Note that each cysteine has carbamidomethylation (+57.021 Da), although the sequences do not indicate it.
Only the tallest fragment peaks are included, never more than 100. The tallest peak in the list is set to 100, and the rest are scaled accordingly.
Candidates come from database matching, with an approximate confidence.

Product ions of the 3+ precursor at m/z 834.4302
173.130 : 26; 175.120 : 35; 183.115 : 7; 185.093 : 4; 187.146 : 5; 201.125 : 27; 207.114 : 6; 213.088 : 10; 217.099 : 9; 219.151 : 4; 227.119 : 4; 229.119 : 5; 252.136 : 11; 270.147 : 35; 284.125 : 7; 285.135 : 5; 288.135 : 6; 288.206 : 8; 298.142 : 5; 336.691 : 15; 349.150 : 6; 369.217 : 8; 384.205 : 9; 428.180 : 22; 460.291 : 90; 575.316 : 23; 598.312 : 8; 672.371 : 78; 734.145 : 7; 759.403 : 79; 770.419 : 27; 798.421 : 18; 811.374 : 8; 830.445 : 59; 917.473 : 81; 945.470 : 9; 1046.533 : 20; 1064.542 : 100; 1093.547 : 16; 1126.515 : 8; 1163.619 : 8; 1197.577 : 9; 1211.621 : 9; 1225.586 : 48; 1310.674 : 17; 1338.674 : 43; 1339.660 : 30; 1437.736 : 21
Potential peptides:
1. VTSVVFHPS[Formyl]QDLVFSASPDATIR: likely, 70%
2. other: long shot, 30%
Explained peaks:
173.130	a2
175.120	y1
183.115	b2-18
185.093	internal-SP
201.125	b2
213.088	internal-PS[Formyl]
229.119	internal-DL
270.147	b3-18
284.125	internal-PDA
285.135	internal-FH
288.206	y2
336.691	y6^2
369.217	b4-18
384.205	internal-VFH
460.291	y4
575.316	y5
672.371	y6
759.403	y7
770.419	b7
830.445	y8
917.473	y9
1046.533	y10-18
1064.542	y10
1093.547	b10-17
1163.619	y11
1225.586	b11
1310.674	a12
1338.674	b12
1437.736	b13

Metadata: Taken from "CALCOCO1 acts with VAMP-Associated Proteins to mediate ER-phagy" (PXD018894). Sample source (organism): Homo sapiens. Conditions of this sample: strain: Flp-In T-REx HEK293; material: cell lysate; genotype: stable expression of EGFP-CALCOCO1; treatment: bait: EGFP-CALCOCO1; extract: GFP immunoprecipitate. The digesting enzyme was trypsin. These are HCD spectra acquired on Q Exactive.